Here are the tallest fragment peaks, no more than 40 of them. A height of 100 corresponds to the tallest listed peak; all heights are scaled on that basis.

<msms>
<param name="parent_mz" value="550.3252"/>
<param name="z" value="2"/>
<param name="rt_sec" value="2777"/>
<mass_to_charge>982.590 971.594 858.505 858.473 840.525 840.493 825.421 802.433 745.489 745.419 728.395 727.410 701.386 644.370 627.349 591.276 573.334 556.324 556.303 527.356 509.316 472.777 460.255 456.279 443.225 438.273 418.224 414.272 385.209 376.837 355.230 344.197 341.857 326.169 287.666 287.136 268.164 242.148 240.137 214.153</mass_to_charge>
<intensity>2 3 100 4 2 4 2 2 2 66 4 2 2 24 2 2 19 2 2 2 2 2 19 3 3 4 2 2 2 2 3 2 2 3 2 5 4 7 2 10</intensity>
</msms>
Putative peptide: (cam)-AIITALGVER - 0.85
Precursor error: -3.5 ppm; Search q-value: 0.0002; Protein match: Stalled ribosome sensor GCN1 (GCN1, Q92616); Location: 1872-1881; Observed mass: 1098.636 Da; Order not fixed by the main ion series: G7-R10
Assignments: a2 (214.153); b2 (242.148); y2-NH3 (287.136); b3 (355.230); b4-H2O (438.273); y4-NH3 (443.225); b4 (456.279); y4 (460.255); b5-H2O (509.316); y5-NH3 (556.303); y5 (573.334); y6-NH3 (627.349); y6 (644.370); y7-H2O (727.410); y7-NH3 (728.395); y7 (745.419); y8-H2O (840.493); y8 (858.505); y9 (971.594)

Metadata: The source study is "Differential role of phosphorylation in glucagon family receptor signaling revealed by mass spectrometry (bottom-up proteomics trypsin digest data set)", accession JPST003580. Organism: Homo sapiens. Peptides were generated by digestion with trypsin.